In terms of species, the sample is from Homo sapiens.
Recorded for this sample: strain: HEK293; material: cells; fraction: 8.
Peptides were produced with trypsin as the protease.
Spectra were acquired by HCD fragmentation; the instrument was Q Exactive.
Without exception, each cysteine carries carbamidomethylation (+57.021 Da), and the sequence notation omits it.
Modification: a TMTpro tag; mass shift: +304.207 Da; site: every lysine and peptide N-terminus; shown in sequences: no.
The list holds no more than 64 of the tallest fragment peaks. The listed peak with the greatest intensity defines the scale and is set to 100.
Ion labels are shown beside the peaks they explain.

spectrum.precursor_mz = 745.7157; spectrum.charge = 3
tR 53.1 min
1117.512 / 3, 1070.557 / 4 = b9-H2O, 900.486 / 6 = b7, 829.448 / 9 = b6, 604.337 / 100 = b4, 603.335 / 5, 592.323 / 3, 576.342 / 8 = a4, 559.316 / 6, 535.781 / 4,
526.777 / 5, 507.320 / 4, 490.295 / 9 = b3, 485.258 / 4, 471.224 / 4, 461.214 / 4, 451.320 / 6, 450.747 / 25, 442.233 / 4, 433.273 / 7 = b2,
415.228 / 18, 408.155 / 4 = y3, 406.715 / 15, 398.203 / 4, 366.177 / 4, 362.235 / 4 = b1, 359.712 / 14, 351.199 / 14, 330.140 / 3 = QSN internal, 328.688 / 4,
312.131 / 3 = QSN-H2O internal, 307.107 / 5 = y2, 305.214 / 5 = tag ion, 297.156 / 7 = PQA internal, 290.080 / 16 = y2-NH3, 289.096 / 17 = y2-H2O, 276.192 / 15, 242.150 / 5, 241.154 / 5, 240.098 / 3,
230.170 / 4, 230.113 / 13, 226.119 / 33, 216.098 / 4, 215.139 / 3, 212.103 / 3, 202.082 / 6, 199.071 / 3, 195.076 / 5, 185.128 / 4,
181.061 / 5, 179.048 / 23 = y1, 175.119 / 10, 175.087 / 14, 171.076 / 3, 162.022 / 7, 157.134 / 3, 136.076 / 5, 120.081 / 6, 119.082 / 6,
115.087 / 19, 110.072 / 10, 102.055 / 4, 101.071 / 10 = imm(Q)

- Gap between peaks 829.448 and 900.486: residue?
  Taking the difference yields 71.038, in agreement with alanine (A), residue mass 71.037.

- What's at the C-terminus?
  The residue is cysteine (C).

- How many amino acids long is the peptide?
  Length: 19 residues.

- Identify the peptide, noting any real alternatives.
  GAGNPQASTLALQSNITQC (prob. 99%)

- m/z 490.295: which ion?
  m/z 490.295 is identified as b3, representing the first 3 residues (GAG), charge 1+.

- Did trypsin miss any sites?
  Zero missed sites.